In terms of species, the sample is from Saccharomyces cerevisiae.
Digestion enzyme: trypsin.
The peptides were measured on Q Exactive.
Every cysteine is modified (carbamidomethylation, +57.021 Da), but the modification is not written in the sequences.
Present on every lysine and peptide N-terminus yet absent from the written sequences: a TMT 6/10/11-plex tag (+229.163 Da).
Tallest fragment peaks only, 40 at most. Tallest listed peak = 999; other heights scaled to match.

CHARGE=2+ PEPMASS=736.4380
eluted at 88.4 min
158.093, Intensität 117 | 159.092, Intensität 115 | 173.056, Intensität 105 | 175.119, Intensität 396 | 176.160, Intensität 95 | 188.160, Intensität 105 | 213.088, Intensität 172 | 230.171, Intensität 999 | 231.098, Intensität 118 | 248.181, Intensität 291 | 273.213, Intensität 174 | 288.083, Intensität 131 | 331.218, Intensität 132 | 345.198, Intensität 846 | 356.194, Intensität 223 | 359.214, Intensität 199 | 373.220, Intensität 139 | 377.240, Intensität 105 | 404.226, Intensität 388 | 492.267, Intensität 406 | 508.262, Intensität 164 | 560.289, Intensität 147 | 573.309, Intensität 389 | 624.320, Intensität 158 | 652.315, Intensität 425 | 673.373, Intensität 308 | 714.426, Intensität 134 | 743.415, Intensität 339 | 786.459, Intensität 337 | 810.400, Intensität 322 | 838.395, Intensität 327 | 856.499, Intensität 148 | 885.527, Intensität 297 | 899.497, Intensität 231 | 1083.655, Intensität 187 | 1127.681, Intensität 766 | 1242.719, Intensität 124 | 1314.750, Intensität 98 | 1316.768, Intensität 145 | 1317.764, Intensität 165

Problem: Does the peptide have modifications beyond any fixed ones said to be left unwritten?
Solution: Yep: deamidation on N1.

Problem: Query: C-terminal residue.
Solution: That is arginine (R).

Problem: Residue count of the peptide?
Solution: 12 residues in total.

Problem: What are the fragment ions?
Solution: 158.093 (y1-17), 175.119 (y1), 230.171 (tag ion), 345.198 (b1), 356.194 (y3-17), 373.220 (y3), 560.289 (b4), 673.373 (b5), 786.459 (b6), 885.527 (b7), 1127.681 (y11)

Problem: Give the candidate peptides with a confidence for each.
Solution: N(+0.98)GTGIIVITPTR [99%]